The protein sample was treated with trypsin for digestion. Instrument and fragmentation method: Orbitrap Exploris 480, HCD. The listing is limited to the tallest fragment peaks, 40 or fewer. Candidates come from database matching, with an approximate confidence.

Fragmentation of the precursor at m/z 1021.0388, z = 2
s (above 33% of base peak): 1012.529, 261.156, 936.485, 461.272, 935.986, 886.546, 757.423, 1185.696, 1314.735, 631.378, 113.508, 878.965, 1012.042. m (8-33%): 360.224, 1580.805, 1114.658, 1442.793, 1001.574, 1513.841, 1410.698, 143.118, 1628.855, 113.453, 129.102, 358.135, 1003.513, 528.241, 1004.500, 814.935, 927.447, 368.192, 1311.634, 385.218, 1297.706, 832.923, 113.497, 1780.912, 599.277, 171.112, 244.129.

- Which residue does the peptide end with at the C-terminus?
  That is lysine (K).

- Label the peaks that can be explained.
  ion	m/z
y(2) +NK	261.156
y(3) +V	360.224
y(4) +T	461.272
y(6) +GI	631.378
y(8) +RV	886.546
y(9) +D	1001.574
y(10) +L	1114.658
y(11) +A	1185.696
y(12) +E	1314.735
y(13) +Q	1442.793
y(14) +A	1513.841
y(14)^2	757.423
y(15) +D	1628.855
y(15)^2	814.935
y(17)^2 +GA	878.965
y(18)^2 +N	935.986
b(2) +GI	171.112
b(6)	528.241
b(7) +A	599.277
b(13)	1311.634
b(14) +V	1410.698
b(16) +GI	1580.805
b(18) +TV	1780.912
y(1)-18	129.102
y(2)-17	244.129
y(12)-17	1297.706
b(17)-17^2	832.923
a(2)	143.118
prec-18^2	1012.042
prec-17^2	1012.529
internal-NGAD	358.135
internal-LDR	385.218
y(18)^2+i	936.485

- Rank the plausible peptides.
  GINGADAQEALDRVGITVNK (confident, 99%)

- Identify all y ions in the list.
  y2, y3, y4, y6, y8, y9, y10, y11, y12, y13, y14, y15, y17 and y18.

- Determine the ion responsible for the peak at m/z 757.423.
  The peak at m/z 757.423 comes from y(14)^2, that is, the last 14 residues (AQEALDRVGITVNK), charge 2+.

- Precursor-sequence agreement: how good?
  A theoretical m/z of 1021.0373 puts the error at +1.5 ppm.